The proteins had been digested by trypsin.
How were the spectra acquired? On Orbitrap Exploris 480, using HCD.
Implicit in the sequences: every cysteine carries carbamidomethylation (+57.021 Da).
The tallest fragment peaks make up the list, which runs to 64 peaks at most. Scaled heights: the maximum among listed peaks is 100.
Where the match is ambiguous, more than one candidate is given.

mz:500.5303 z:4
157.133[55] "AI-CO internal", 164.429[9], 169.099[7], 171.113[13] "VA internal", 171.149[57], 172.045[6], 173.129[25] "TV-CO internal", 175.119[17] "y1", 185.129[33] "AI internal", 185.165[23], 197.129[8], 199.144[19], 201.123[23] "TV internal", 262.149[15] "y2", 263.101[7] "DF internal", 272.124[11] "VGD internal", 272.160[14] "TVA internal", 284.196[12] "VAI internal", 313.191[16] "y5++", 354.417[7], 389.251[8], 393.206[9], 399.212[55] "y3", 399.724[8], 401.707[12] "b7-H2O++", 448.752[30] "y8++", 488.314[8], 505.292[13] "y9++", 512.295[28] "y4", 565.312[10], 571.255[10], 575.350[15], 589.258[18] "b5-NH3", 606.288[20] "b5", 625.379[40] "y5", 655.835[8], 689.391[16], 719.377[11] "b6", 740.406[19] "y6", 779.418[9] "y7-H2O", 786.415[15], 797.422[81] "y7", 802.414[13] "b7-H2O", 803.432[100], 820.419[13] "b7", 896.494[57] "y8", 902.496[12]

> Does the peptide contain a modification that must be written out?
No, none to report.

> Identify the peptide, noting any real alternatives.
KDFTNLTVAIVGDILHSR
ID confidence: very strong, 99%

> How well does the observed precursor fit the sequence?
Against the calculated m/z of 500.5297, the error is +1.1 ppm.

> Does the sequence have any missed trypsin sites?
Cleavage did not occur after K1; the total is 1.

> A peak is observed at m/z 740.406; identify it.
What appears at m/z 740.406 is y6, namely the last 6 residues (DILHSR), charge 1+.